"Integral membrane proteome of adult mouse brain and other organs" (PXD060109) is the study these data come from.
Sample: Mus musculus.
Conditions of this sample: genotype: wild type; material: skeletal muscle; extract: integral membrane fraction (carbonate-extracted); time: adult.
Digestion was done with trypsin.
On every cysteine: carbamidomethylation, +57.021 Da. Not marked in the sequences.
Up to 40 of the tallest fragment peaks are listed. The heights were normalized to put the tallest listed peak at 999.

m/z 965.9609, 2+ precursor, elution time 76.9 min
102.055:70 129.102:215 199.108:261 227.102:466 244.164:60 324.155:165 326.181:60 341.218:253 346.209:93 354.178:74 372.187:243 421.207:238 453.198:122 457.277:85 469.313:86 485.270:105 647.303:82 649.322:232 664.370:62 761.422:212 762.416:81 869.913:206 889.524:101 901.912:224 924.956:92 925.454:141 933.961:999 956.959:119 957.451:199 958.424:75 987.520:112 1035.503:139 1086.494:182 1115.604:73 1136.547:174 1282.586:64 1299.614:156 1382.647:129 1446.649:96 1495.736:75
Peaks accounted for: [(649.32, "y4"), (1035.50, "y8"), (1136.55, "y9 +T"), (1299.61, "y10 +Y"), (1446.65, "y11 +M[Oxidation]"), (901.91, "y15++"), (372.19, "b4"), (485.27, "b5 +I"), (1282.59, "b12"), (129.10, "y1-H2O"), (1382.65, "y11-CH4SO"), (1495.74, "y12-CH4SO"), (869.91, "y15-CH4SO++"), (354.18, "b4-H2O"), (457.28, "a5"), (933.96, "precursor-CH4SO++"), (956.96, "precursor-H2O++"), (957.45, "precursor-NH3++")]
Assignment: KGADIM[Oxidation]YTGTLDCWRK, probability 90%
Modified residues: oxidation on M6 | Elemental formula: C83H131N23O26S2 | Calculated monoisotopic mass: 1929.9077 Da | Explained intensity: 53% | Bond coverage: 7 of 15 | From protein: ADP/ATP translocase 1 (Slc25a4, P48962) | Species: Mus musculus | Measured neutral mass: 1929.907 Da | Order taken from the database: G2-D4, G9-D12, C13-K16